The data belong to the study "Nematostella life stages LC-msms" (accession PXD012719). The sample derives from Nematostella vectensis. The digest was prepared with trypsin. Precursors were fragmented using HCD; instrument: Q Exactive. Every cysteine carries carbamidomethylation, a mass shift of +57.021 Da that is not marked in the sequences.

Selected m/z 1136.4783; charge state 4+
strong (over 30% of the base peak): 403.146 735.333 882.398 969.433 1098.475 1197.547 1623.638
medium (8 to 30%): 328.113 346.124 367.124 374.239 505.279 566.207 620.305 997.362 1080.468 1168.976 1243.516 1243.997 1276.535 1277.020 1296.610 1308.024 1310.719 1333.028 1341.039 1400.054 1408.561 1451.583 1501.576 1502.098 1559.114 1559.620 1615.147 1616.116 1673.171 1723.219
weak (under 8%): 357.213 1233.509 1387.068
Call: none found
Measured neutral mass: 4541.884 Da